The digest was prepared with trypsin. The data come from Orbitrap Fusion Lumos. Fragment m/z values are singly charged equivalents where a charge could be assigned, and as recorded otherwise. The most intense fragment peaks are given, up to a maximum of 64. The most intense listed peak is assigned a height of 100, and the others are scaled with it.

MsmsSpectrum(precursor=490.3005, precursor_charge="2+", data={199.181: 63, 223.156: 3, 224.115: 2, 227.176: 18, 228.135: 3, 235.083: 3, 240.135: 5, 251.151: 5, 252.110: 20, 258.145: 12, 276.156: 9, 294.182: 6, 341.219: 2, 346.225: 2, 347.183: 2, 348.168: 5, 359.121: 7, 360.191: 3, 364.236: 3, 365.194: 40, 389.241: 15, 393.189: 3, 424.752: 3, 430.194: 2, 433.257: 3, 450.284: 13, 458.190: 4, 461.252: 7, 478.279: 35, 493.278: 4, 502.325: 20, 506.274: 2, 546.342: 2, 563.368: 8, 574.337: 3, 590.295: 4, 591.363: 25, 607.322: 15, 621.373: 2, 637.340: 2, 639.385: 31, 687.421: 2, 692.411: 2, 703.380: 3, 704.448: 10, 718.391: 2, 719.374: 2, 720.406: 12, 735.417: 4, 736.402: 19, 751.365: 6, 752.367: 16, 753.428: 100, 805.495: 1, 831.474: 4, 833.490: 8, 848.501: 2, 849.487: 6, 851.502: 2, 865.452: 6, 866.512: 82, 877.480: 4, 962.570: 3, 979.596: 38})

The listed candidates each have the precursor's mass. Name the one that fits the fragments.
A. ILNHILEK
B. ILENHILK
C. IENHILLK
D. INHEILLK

Candidate A.

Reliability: confident, 99%
Peaks accounted for: 276.156 y2, 389.241 y3, 502.325 y4, 639.385 y5, 753.428 y6, 866.512 y7, 227.176 b2, 341.219 b3, 478.279 b4, 591.363 b5, 704.448 b6, 833.490 b7, 258.145 y2-18, 621.373 y5-18, 735.417 y6-18, 736.402 y6-17, 848.501 y7-18, 849.487 y7-17, 424.752 y7-18^2, 461.252 b4-17, 574.337 b5-17, 687.421 b6-17, 199.181 a2, 450.284 a4, 563.368 a5, 805.495 a7, 979.596 precursor, 223.156 int. HI-28, 224.115 int. NH-28, 228.135 int. LN, 251.151 int. HI, 252.110 int. NH, 364.236 int. HIL, 365.194 int. LNH, 493.278 int. HILE